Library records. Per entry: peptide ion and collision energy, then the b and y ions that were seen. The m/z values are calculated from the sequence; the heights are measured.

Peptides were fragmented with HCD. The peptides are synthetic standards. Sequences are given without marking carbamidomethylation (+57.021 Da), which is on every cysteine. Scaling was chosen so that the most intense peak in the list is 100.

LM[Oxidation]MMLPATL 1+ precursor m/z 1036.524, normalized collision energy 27
233.150;12.7% (y2), 261.127;25.3% (b2), 304.187;4.0% (y3)
392.167;61.8% (b3), 401.239;100.0% (y4), 514.324;25.1% (y5)
523.208;86.9% (b4), 636.292;45.2% (b5), 776.404;4.2% (y7)
804.382;7.8% (b7), 905.429;6.2% (b8)

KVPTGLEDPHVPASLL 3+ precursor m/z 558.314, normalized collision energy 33
132.102;100.0% (y1), 228.171;16.0% (b2), 242.150;0.4% (b5++)
245.186;14.5% (y2), 325.223;0.6% (b3), 332.218;0.5% (y3)
420.727;0.2% (b8++), 426.271;0.5% (b4), 469.253;0.3% (b9++)
483.293;2.3% (b5), 500.308;1.2% (y5), 537.783;29.7% (b10++)
539.282;0.8% (y10++), 587.317;23.2% (b11++), 596.377;2.0% (b6)
635.843;1.9% (b12++), 671.362;6.0% (b13++), 714.878;6.1% (b14++)
725.419;1.0% (b7), 771.420;2.0% (b15++), 772.920;0.5% (y15++)
833.488;0.4% (y8), 840.446;23.5% (b8), 937.499;1.1% (b9)
1074.558;2.8% (b10), 1173.626;10.8% (b11)

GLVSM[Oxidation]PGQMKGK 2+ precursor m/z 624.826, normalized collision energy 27
147.113;8.8% (y1), 171.113;18.6% (b2), 204.134;16.2% (y2)
270.181;12.1% (b3), 332.229;5.5% (y3), 357.213;8.1% (b4)
446.723;6.9% (y8++), 463.270;7.5% (y4), 490.239;27.8% (y9++)
504.249;8.9% (b5), 539.773;31.0% (y10++), 648.350;4.3% (y6)
745.403;100.0% (y7), 786.381;2.8% (b8), 892.438;13.0% (y8)
917.422;3.6% (b9), 979.470;39.6% (y9), 1045.517;3.9% (b10)
1078.538;7.5% (y10)

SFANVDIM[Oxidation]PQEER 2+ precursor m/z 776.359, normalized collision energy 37
175.119;19.2% (y1), 235.108;58.4% (b2), 304.162;21.1% (y2)
306.145;20.4% (b3), 420.188;13.2% (b4), 433.204;6.6% (y3)
519.256;9.8% (b5), 561.263;3.1% (y4), 634.283;2.5% (b6)
658.315;100.0% (y5), 659.309;16.6% (y11++), 805.351;23.4% (y6)
918.435;18.2% (y7), 1033.462;32.3% (y8), 1132.530;7.6% (y9)
1246.573;3.6% (y10), 1317.610;3.1% (y11)

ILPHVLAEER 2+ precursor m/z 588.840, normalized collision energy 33
175.119;7.6% (y1), 227.175;7.9% (b2), 304.162;15.5% (y2)
324.228;0.4% (b3), 427.230;56.7% (y7++), 433.204;2.6% (y3)
461.287;1.9% (b4), 475.756;100.0% (y8++), 504.241;9.6% (y4)
532.298;4.5% (y9++), 560.355;1.2% (b5), 617.325;31.2% (y5)
673.440;0.2% (b6), 716.394;38.5% (y6), 744.477;0.2% (b7)
853.453;9.2% (y7), 873.519;0.2% (b8), 950.505;24.7% (y8)
1063.589;0.3% (y9)

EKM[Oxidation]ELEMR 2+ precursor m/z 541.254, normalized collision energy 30
175.119;53.1% (y1), 258.145;11.5% (b2), 306.159;14.5% (y2)
435.202;45.4% (y3), 476.733;44.8% (y7++), 548.286;34.5% (y4)
677.329;81.8% (y5), 824.364;100.0% (y6)

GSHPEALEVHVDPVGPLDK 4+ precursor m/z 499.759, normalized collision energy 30
147.113;8.3% (y1), 236.642;14.6% (y4++), 262.140;15.5% (y2)
265.153;8.4% (y5++), 282.120;11.9% (b3), 346.672;0.8% (b7++)
375.224;9.9% (y3), 472.277;20.4% (y4), 508.215;2.8% (b5)
529.298;63.3% (y5), 538.790;2.8% (y10++), 578.791;3.9% (b11++)
579.252;5.8% (b6), 628.366;1.5% (y6), 636.304;100.0% (b12++)
652.846;2.2% (y12++), 684.831;34.4% (b13++), 692.336;3.9% (b7)
725.419;3.1% (y7), 734.365;1.4% (b14++), 762.876;2.9% (b15++)
821.379;4.2% (b8), 840.446;2.5% (y8), 920.447;10.2% (b9)

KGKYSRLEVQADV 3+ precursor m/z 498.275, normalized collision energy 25
118.086;19.5% (y1), 186.124;0.4% (b2), 233.113;17.1% (y2)
304.150;2.0% (y3), 314.219;0.6% (b3), 417.253;0.3% (b7++)
432.209;0.4% (y4), 481.775;2.6% (b8++), 531.309;8.6% (b9++)
564.314;0.2% (b5), 595.338;29.6% (b10++), 630.857;41.4% (b11++)
682.862;0.3% (y12++), 688.370;100.0% (b12++), 720.415;0.2% (b6)
962.542;0.3% (b8), 1061.610;0.6% (b9)

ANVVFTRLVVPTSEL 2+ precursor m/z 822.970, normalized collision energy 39
132.102;13.2% (y1), 186.087;100.0% (b2), 261.145;9.5% (y2)
285.156;58.7% (b3), 348.177;15.8% (y3), 384.224;17.6% (b4)
394.724;3.3% (b7++), 449.224;6.7% (y4), 451.266;0.6% (b8++)
531.293;6.1% (b5), 546.277;51.7% (y5), 632.340;3.2% (b6)
645.345;7.3% (y6), 730.430;1.0% (y13++), 744.414;0.9% (y7)
788.441;38.4% (b7), 857.498;0.9% (y8), 901.525;32.8% (b8)
1000.594;68.8% (b9), 1013.599;4.0% (y9), 1099.662;53.9% (b10)
1114.647;6.0% (y10), 1261.715;15.2% (y11), 1297.763;2.8% (b12)
1360.783;11.6% (y12), 1384.795;1.6% (b13), 1459.852;1.7% (y13)
1513.837;0.9% (b14)